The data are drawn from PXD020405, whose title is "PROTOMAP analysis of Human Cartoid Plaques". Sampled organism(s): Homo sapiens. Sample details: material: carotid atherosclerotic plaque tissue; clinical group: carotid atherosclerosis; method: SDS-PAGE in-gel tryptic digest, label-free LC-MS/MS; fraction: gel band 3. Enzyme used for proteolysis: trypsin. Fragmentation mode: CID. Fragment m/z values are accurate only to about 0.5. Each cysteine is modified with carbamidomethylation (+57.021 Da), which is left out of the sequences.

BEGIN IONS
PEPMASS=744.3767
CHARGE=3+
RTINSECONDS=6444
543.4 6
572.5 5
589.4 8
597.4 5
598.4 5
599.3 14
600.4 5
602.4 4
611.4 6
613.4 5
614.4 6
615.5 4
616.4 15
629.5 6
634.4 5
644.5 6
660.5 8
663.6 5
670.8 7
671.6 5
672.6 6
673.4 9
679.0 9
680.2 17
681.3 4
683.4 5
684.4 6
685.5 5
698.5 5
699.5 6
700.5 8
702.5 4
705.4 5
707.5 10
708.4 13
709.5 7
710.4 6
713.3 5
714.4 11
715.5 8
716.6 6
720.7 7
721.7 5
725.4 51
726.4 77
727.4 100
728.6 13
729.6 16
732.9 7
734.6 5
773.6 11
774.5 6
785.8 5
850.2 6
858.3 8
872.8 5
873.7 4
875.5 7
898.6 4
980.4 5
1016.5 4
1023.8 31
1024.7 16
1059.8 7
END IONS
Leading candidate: IASDEEIQGTKDAVIQ[Deamidated]DLER
How sure: toss-up, 40%
Runners-up: IASDEEIQ[Deamidated]GTKDAVIQDLER - long shot, 30%; IASDEEIQGTKDAVIQDLER picked at isotope +1 - long shot, 20%
Protein's organism: Homo sapiens; Observed mass: 2230.108 Da
Assigned peaks (best match): y12^2+ at 673.4, b13^2+ at 680.2, b14^2+ at 729.6, y18^2+ at 1023.8